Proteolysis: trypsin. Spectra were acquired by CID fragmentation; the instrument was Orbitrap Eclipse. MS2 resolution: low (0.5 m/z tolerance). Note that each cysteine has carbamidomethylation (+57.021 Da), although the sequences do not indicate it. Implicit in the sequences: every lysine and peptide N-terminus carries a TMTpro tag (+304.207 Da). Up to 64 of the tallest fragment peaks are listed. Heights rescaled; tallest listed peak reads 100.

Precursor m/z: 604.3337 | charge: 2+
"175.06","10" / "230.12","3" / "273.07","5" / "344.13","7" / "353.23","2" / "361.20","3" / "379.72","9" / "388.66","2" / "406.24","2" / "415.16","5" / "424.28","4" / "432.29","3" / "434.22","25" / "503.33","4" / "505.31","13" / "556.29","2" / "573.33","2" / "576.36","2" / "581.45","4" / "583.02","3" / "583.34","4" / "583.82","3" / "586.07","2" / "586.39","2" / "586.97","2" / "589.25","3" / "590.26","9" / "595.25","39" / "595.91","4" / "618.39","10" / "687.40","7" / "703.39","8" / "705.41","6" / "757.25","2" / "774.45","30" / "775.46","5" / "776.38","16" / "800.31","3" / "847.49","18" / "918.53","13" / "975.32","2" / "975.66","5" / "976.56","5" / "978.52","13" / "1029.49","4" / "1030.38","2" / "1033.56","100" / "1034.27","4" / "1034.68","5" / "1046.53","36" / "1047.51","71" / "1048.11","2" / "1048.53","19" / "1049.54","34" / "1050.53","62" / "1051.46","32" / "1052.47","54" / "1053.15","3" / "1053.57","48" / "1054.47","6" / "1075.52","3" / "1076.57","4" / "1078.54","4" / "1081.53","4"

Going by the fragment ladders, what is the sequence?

With a charge of 2+, the precursor at m/z 604.3337 amounts to 1206.653 Da as a neutral molecule.

y ladder (C-terminus first), start = water + proton (19.018):
y1 175.06: +156.04 = R
y? 361.20: +186.14 = tentatively W, or A + D, or E + G, or S + V, order unknown
y? 432.29: +71.09 = A
y? 503.33: +71.04 = A
y? 590.26: +86.93 = S
y? 703.39: +113.13 = L/I
y? 774.45: +71.06 = A
Remaining mass between the last y ion and MH+: 433.21 = E with the terminal +304.21

b series, N-terminal end first, starting from the mass of a proton (1.007):
b1 434.22: +433.21 = E with the terminal +304.21
b2 505.31: +71.09 = A
b3 618.39: +113.08 = L/I
b4 705.41: +87.02 = S
b5 776.38: +70.97 = A
b6 847.49: +71.11 = A
b7 918.53: +71.04 = A
b8 1033.56: +115.03 = D
MH+ minus water minus the last b ion: 156.09 = R

Record: peptide EALSAAADR, matched; mass 1206.653 Da, calculated. The steps do not tell L from I, so the letters chosen there are not shown by the ladders.

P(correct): 0.99
Ions assigned:
* 175.06 = y1 +R
* 361.20 = y3 +AD
* 432.29 = y4 +A
* 503.33 = y5 +A
* 590.26 = y6 +S
* 703.39 = y7 +L
* 774.45 = y8 +A
* 434.22 = b1 +E
* 505.31 = b2 +A
* 618.39 = b3 +L
* 705.41 = b4 +S
* 776.38 = b5 +A
* 847.49 = b6 +A
* 918.53 = b7 +A
* 1033.56 = b8 +D
* 273.07 = y2-NH3
* 344.13 = y3-NH3
* 415.16 = y4-NH3
* 573.33 = y6-NH3
* 687.40 = b4-H2O
* 406.24 = a1
* 595.25 = precursor-H2O++
* 775.46 = y8 13C